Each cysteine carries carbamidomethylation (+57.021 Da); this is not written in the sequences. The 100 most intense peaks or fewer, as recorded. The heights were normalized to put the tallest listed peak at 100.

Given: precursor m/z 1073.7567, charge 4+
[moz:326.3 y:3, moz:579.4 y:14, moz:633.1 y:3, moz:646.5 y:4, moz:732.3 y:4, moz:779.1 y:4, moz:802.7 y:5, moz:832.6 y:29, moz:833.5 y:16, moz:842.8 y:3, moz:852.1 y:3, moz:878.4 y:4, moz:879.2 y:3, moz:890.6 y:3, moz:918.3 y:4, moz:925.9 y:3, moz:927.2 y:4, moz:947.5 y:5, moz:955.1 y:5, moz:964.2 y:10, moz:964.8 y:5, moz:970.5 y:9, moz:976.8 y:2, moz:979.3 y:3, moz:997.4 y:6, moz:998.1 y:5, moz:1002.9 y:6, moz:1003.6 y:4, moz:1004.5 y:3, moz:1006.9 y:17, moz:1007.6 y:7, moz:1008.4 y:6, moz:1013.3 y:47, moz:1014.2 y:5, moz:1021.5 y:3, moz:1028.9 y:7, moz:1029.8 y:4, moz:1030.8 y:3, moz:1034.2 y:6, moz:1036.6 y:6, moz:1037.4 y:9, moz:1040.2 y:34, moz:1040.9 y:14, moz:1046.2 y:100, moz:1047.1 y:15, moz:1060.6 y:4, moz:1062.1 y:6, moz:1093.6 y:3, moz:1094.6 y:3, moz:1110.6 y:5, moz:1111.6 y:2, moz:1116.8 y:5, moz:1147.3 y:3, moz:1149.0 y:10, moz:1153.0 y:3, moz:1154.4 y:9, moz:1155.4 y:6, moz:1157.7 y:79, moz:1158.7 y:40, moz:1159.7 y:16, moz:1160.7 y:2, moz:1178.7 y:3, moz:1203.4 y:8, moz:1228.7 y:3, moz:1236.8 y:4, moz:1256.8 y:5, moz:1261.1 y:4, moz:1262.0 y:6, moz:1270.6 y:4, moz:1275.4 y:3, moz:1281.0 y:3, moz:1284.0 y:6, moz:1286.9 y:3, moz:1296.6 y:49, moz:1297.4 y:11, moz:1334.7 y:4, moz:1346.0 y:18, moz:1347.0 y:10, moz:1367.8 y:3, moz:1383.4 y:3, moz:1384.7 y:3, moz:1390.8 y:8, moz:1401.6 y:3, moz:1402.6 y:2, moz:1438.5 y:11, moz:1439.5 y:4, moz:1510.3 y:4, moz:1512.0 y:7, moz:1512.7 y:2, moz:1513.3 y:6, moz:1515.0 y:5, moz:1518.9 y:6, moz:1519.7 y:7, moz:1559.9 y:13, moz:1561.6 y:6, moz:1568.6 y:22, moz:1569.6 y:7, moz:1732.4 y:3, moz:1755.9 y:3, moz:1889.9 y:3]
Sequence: EANHLNGTCICFGQVADGLDVVQEIEQVPIDPSGFPSLK with a potassium ion in place of a proton (+37.956 Da); the site is not settled (about even)
Marked peaks:
m/z 832.6: y8
m/z 947.5: y9
m/z 1060.6: y10
m/z 1157.7: y11
m/z 579.4: y11²⁺
m/z 1256.8: y12
m/z 1384.7: y13
m/z 1755.9: y16
m/z 1203.4: y22²⁺
m/z 1296.6: y24²⁺
m/z 1346.0: y25²⁺
m/z 1438.5: y27²⁺
m/z 1512.0: y28²⁺
m/z 997.4: b9
m/z 1110.6: b10
m/z 1270.6: b11
m/z 1518.9: b27²⁺
m/z 1568.6: b28²⁺
m/z 833.5: y8 M+1
m/z 1111.6: b10 M+1
m/z 1158.7: y11 M+1

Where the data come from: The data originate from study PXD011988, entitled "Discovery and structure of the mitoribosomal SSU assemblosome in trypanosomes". The analysed material came from Trypanosoma brucei brucei TREU927. Proteolysis was carried out with trypsin. Tandem mass spectra were obtained on LTQ Orbitrap Elite. Fragment tolerance: 0.5 m/z.